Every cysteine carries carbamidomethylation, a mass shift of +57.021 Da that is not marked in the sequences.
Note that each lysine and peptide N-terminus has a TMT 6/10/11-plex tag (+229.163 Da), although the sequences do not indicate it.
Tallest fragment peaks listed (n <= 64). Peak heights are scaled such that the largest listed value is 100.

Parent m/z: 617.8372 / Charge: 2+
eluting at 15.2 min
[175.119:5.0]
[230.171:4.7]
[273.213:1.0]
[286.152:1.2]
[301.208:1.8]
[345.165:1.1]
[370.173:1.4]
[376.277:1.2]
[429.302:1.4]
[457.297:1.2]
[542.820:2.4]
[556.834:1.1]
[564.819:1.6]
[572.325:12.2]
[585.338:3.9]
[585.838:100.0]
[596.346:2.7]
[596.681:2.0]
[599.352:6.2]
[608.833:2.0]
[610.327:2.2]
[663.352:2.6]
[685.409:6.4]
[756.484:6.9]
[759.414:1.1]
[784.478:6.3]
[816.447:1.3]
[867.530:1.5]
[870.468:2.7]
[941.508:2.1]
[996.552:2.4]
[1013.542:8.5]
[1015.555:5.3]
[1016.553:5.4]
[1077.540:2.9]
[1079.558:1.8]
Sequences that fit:
* AGVDLVM[+15.9949]ER (prob. 99%)
PTMs: oxidation on M7 | Elemental formula: C49[13C]4H92N13[15N]O17S | Precursor error: +0.7 ppm | Explained intensity: 77% | Precursor neutral mass: 1233.660 Da
Peak annotations:
175.119	y1
230.171	whole tag
273.213	a1
286.152	y2-H2O
301.208	b1
429.302	a3
457.297	b3
572.325	b4
585.838	prec-CH4SO++
599.352	y5-CH4SO
608.833	prec-H2O++
663.352	y5
685.409	b5
756.484	a6
784.478	b6
870.468	y8-CH4SO
996.552	b8-CH4SO

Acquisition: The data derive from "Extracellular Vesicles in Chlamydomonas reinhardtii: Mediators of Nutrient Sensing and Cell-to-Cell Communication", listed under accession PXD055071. The origin of the sample is Chlamydomonas reinhardtii. The protease used was trypsin. Instrument and fragmentation method: Orbitrap Fusion, HCD.